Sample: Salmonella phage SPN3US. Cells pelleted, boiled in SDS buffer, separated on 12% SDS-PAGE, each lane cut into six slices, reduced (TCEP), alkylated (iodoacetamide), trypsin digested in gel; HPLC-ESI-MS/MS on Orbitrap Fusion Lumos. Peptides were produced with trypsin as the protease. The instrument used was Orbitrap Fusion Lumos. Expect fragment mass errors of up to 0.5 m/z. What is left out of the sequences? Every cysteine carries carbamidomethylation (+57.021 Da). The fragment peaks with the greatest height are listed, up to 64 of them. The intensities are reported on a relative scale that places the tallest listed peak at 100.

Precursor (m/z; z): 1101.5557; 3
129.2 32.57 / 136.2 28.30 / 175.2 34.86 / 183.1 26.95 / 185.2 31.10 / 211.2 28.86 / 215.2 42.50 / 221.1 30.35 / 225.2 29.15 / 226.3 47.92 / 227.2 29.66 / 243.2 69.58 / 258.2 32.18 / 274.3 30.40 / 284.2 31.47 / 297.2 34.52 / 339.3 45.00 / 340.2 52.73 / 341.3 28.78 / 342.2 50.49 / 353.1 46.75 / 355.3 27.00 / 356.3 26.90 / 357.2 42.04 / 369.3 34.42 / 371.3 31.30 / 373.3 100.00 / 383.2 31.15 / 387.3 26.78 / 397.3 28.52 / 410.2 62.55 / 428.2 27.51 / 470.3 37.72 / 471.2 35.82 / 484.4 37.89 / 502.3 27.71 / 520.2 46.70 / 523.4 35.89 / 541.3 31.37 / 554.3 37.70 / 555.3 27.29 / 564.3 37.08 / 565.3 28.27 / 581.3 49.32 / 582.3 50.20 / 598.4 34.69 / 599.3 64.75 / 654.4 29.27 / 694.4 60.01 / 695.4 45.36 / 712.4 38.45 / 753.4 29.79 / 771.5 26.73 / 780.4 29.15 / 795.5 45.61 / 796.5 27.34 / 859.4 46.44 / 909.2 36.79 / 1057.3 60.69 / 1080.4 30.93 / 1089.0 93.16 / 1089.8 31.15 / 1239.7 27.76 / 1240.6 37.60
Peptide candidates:
1. ELQNNILGLMPQAILSAEHGSLNPNQM(ox)PEK	probable
Modifications: oxidation on M27 | Chemical formula: C141H232N40O47S2 | Theoretical neutral mass: 3301.6435 Da | Precursor error: +0.5 ppm | Bond coverage: 9 of 29 | Observed mass: 3301.645 Da
Identified fragments: 215.2 [a2], 225.2 [b2-H2O], 243.2 [b2], 355.3 [y3-H2O], 371.3 [b3], 373.3 [y3], 502.3 [y4-H2O], 520.2 [y4], 581.3 [b5-H2O], 599.3 [b5], 694.4 [y19+++ or b6-H2O], 712.4 [b6], 859.4 [y7], 1089.0 [y20++], 1239.7 [y23++]